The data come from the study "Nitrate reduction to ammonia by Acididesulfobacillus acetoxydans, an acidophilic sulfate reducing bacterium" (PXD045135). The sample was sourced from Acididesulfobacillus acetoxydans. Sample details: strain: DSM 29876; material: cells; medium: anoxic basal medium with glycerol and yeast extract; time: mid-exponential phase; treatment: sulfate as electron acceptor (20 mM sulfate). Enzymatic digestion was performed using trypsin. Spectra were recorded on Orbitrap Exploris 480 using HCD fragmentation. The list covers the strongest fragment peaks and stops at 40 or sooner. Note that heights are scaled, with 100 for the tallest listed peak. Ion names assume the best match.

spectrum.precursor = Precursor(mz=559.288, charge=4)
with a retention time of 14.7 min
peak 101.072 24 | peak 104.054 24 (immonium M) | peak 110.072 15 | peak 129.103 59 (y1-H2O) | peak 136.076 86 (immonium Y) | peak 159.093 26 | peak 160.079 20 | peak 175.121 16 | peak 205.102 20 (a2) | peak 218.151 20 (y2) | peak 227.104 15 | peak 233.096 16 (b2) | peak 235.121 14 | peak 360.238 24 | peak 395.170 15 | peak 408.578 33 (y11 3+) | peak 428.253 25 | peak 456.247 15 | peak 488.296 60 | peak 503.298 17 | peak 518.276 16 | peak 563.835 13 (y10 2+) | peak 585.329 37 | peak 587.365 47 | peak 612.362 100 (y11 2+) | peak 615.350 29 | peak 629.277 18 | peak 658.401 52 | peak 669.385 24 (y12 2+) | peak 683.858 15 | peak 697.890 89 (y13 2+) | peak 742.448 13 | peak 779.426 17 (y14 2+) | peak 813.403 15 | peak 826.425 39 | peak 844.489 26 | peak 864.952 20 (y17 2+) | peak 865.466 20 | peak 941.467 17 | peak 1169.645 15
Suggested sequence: MTTATGGGYGNPLERPADKVAK
Confidence in the match: 0.90
PTMs: none | Calculated monoisotopic mass: 2233.1161 Da | Intensity explained: 45% | Bond coverage: 8 of 21 | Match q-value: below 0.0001 | Taxon: Acididesulfobacillus acetoxydans | Order not shown by the fragments: M1-T2, T3-T5, L13-V20, A21-K22